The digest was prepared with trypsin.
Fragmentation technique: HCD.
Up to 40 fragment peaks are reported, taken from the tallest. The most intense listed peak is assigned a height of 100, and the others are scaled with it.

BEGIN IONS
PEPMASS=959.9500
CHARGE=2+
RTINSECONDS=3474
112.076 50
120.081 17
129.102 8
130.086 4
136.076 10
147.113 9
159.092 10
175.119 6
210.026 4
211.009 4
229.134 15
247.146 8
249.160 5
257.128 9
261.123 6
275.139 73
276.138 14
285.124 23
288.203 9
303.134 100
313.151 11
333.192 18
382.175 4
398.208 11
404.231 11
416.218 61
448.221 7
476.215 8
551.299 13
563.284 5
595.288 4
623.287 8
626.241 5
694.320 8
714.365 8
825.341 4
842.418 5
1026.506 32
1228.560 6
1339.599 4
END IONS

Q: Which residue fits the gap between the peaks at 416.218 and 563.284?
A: The residue mass of phenylalanine (F) is 147.068, which matches the gap of 147.066.

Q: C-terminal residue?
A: That is lysine (K).

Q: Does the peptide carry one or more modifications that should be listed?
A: Modified: yes (acetylation on the N-terminus).

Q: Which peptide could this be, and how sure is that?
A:
1) [Acetyl]-PYLFQSDPSGAYFAWK (0.99)

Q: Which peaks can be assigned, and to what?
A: 112.08 (a1), 120.08 (imm(F)), 129.10 (y1-H2O), 130.09 (y1-NH3), 136.08 (imm(Y)), 147.11 (y1), 159.09 (imm(W)), 275.14 (a2), 285.12 (b2-H2O), 303.13 (b2), 313.15 (internal-PSGA), 333.19 (y2), 382.18 (internal-AYF), 398.21 (b3-H2O), 404.23 (y3), 416.22 (b3), 476.22 (internal-PSGAY), 551.30 (y4), 563.28 (b4), 714.37 (y5), 842.42 (y7), 1026.51 (y9), 1228.56 (y11), 1339.60 (y12-NH3)

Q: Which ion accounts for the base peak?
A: Peak at m/z 303.134, assigned b2: the first 2 residues (PY), charge 1+.

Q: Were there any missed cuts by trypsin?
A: There are none.

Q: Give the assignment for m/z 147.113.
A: m/z 147.113 is due to y1, that is, the last residue (K), charge 1+.